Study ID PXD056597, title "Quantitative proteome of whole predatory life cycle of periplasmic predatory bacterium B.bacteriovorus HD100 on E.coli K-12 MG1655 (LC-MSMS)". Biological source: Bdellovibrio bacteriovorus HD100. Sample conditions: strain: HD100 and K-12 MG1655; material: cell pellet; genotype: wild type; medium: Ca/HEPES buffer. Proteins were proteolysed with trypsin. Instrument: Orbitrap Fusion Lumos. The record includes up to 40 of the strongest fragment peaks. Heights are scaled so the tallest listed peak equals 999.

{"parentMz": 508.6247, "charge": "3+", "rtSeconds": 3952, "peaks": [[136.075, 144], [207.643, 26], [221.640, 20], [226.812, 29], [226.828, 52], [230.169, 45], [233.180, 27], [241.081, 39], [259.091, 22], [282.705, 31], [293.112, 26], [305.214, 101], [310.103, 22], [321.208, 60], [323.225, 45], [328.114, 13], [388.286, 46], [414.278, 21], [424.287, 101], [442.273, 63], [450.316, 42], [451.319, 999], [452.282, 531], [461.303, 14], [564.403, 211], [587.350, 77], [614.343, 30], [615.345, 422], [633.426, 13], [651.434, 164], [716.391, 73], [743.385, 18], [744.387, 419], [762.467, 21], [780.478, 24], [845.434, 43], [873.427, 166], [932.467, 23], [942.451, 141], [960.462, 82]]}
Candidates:
- [TMTpro]-FYEESLK[TMTpro]	99%
Molecular formula: C59[13C]14H112N10[15N]4O20
Theoretical neutral mass: 1522.8528 Da
Precursor mass error: -0.4 ppm
Intensity explained: 87%
Source protein: DegT/DnrJ/EryC1/StrS family protein (Bd2251, Q6MKX5)
Organism: Bdellovibrio bacteriovorus
Measured neutral mass: 1522.852 Da
Residues the ladder does not order: none
Peak labels: imm Y 136.075, EE-H2O internal 241.081, EE internal 259.091, y2^2 282.705, YE internal 293.112, intact tag 305.214, a1 424.287, y1 451.319, b1 452.282, y2 564.403, a2 587.350, b2 615.345, y3-H2O 633.426, y3 651.434, a3 716.391, b3 744.387, y4-H2O 762.467, y4 780.478, a4 845.434, b4 873.427, a5 932.467, b5-H2O 942.451, b5 960.462